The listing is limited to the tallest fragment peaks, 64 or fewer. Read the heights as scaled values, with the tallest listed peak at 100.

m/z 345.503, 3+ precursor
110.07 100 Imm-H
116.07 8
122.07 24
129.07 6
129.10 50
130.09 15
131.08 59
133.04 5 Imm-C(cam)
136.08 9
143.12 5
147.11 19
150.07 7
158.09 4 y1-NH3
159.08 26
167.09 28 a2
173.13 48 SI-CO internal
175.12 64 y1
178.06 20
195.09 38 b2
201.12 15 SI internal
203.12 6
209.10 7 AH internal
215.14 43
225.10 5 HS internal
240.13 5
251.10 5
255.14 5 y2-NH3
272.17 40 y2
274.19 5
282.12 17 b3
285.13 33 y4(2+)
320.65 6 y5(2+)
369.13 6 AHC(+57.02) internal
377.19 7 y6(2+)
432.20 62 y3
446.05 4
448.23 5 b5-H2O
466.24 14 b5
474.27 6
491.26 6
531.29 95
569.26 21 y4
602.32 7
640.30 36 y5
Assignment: GHSIAHC(+57.02)PR
Reliability: 99%
Other candidates: none found
Formula: C42H67N17O12S | Calculated mass: 1033.4876 Da | Intensity explained: 57% | Bonds covered: 7 of 8 | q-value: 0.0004 | Residues the ladder does not order: G1-H2

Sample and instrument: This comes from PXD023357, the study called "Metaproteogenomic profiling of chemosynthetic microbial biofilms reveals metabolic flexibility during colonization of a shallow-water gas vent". Experimental condition: organism: microbial mat metagenome (Epsilon- and Gammaproteobacteria); material: filamentous microbial biofilm; setting: shallow-water marine gas vent, about 3 m depth; extract: total protein, Laemmli buffer and urea, in-gel trypsin digest; method: label-free nanoLC-MS/MS, C18, Q Exactive HF, data-dependent acquisition. Protease: trypsin.